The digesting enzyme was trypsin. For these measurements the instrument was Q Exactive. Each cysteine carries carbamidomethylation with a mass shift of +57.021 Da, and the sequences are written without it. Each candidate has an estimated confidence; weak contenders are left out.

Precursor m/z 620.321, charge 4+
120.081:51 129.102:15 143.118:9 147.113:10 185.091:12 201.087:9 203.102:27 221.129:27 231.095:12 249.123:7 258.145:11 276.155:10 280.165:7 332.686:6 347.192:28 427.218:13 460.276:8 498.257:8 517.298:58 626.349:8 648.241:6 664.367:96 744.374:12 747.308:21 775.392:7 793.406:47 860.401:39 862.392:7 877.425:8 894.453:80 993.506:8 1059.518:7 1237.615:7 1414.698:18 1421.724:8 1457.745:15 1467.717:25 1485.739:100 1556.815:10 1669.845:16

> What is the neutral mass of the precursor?
Computed: 2477.255 Da. Method: (m/z − 1.00728) × 4.

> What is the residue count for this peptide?
Residues: 22.

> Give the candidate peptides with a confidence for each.
#1 TFM[Oxidation]DHVLKPSIEAVTEFGLAEK [99%]

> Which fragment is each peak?
| m/z | ion |
|---|---|
| 1485.74 | b13 |
| 664.37 | y6 |
| 894.45 | y8 |
| 517.30 | y5 |
| 120.08 | imm. F |
| 793.41 | y7 |
| 860.40 | b7 |
| 347.19 | y3 |
| 203.10 | internal-TE-CO |
| 221.13 | a2 |
| 1467.72 | b13-H2O |
| 747.31 | b6 |
| 1414.70 | b12 |
| 129.10 | y1-H2O |
| 1457.75 | a13 |
| 427.22 | internal-PSIE |
| 231.10 | internal-TE |
| 185.09 | internal-PS |
| 258.15 | y2-H2O |
| 147.11 | y1 |
| 276.16 | y2 |
| 201.09 | internal-EA |
| 877.43 | y8-NH3 |
| 460.28 | y4 |
| 498.26 | internal-PSIEA |
| 775.39 | y7-H2O |
| 249.12 | b2 |
| 332.69 | y6(2+) |
| 648.24 | b5 |